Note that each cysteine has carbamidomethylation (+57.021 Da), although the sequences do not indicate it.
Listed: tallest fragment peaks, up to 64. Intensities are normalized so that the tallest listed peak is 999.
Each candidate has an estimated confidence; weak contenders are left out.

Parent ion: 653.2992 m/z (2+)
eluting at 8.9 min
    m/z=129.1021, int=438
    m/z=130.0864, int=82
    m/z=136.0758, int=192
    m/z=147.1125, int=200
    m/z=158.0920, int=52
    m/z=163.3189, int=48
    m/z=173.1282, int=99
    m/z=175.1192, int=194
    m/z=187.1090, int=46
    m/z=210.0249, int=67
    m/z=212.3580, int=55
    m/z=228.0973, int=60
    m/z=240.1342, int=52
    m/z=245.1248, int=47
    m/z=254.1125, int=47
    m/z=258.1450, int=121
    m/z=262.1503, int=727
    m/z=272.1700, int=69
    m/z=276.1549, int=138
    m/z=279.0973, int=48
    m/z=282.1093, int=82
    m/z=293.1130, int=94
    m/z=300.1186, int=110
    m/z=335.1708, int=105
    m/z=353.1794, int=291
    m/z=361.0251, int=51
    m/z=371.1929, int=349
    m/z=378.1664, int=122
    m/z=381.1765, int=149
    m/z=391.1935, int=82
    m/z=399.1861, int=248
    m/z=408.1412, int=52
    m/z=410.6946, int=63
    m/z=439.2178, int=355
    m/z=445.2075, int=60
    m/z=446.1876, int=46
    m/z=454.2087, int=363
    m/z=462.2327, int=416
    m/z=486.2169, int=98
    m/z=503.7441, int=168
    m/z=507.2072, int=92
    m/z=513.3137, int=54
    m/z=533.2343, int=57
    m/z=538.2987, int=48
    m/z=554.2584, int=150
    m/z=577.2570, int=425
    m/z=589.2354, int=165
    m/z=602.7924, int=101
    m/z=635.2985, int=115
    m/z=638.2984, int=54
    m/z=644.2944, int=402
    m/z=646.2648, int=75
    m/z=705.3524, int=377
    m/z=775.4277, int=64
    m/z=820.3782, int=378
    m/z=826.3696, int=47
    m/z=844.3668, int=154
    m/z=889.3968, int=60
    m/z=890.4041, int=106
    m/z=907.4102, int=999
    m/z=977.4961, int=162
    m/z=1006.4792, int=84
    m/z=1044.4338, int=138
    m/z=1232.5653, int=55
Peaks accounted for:
mz,ion
158.0920,y1-NH3
175.1192,y1
187.1090,internal VS
245.1248,y2-NH3
262.1503,y2
282.1093,b3-H2O
300.1186,b3
353.1794,y6 2+
371.1929,a4
381.1765,b4-H2O
391.1935,y3
399.1861,b4
410.6946,y7 2+
445.2075,y4-NH3
446.1876,internal SDKD
454.2087,y8 2+
462.2327,y4
486.2169,b5
503.7441,y9 2+
577.2570,y5
644.2944,p-H2O 2+
705.3524,y6
820.3782,y7
844.3668,b8
889.3968,y8-H2O
907.4102,y8
1006.4792,y9
Top hit: [Gln->pyro-Glu]-QSTVSDKDAESR (99%)
Modified residues: cyclisation to pyroglutamate on the N-terminus | Order taken from the database: Q1-T3

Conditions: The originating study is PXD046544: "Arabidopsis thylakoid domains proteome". Taxonomy: Arabidopsis thaliana. Sample details: strain: Col-0; genotype: wild type; material: thylakoid stroma lamellae fraction. Proteins were digested with trypsin. The measurements used Q Exactive as the mass spectrometer and HCD for fragmentation.